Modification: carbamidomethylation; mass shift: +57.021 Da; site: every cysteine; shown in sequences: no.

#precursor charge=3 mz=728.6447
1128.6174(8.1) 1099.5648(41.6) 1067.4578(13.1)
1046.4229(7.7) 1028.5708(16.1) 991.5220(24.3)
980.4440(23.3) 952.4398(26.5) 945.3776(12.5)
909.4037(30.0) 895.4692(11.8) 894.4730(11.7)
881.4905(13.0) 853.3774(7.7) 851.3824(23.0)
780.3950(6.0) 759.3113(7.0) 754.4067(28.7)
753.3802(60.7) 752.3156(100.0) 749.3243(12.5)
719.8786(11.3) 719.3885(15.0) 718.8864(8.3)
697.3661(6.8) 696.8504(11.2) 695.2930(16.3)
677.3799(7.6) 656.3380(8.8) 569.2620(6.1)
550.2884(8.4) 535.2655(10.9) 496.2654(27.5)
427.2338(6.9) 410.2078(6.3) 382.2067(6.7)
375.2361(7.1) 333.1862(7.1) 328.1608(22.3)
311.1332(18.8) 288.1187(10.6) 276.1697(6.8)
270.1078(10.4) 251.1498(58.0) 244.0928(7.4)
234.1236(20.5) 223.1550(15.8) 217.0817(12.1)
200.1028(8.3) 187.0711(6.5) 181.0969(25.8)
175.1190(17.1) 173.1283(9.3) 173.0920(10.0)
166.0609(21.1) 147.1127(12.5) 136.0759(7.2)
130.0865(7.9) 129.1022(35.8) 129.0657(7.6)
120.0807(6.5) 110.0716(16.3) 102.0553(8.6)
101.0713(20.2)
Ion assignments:
- y1 +R, 175.1190
- y3 +SL, 375.2361
- y4 +C, 535.2655
- y5 +C, 695.2930
- y6 +G, 752.3156
- y7 +V, 851.3824
- y8 +T, 952.4398
- y9 +D, 1067.4578
- b2 +AG, 129.0657
- b3 +N(deam), 244.0928
- b7, 759.3113
- b9 +GE, 945.3776
- b10 +T, 1046.4229
- a2, 101.0713
- internal GET-H2O, 270.1078
- internal GET, 288.1187
- immonium E, 102.0553
Candidates:
1) AGN(deam)EKEEGETADTVGCCSLR (confidence 0.98)
Mods: deamidation on N3 | Calculated mass: 2182.9107 Da | Intensity explained: 29% | Bond coverage: 13 of 19 | Protein: DNA topoisomerase 1 (TOP1, P11387) | Residues: 489-508

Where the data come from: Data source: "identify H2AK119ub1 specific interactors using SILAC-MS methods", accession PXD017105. The sample is from Homo sapiens. The protease used was trypsin. Fragment spectra were generated by HCD and measured on Q Exactive.